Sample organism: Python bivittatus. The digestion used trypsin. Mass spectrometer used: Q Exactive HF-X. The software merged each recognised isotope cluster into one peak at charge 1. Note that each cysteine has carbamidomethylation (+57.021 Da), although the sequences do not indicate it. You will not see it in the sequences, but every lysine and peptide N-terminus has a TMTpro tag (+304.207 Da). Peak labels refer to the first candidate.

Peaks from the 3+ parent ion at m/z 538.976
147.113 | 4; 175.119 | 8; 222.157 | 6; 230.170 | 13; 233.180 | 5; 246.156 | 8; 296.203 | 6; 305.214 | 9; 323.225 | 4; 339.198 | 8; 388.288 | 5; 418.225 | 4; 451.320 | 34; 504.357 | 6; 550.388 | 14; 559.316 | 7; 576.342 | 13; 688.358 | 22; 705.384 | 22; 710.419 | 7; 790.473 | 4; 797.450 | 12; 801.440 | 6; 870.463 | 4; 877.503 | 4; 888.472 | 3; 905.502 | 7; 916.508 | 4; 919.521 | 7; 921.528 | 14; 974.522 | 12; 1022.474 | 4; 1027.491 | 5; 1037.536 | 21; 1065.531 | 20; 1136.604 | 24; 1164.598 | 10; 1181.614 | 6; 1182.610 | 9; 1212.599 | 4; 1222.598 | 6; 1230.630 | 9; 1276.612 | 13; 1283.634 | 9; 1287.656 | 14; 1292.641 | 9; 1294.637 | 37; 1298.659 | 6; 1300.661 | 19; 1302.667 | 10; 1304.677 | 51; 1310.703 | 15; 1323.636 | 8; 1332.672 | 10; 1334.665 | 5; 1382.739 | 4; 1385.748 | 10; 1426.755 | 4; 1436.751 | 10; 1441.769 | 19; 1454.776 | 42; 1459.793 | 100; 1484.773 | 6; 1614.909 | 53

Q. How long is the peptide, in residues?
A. Number of residues: 8.

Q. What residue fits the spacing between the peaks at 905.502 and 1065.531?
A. Gap of 160.029 observed, consistent with residue mass 160.031 for cysteine (C) with carbamidomethylation.

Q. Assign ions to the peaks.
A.
tag ion 305.214
y1 451.320
y2 550.388
b2-17 559.316
b2 576.342
b3-17 688.358
b3 705.384
y3 710.419
y4 797.450
b4-17 801.440
a5 877.503
b5-17 888.472
b5 905.502
a6 1037.536
b6 1065.531
a7 1136.604
b7 1164.598
precursor 1614.909

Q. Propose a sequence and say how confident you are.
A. RDEISCVK [0.99]

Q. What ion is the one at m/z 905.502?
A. The ion b5 gives the peak at m/z 905.502; it corresponds to the first 5 residues (RDEIS), charge 1+.

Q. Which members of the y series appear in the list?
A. y1, y2, y3 and y4.

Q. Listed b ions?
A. b2, b3, b5, b6 and b7.

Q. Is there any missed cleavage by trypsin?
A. 1; cleavage was missed after R1.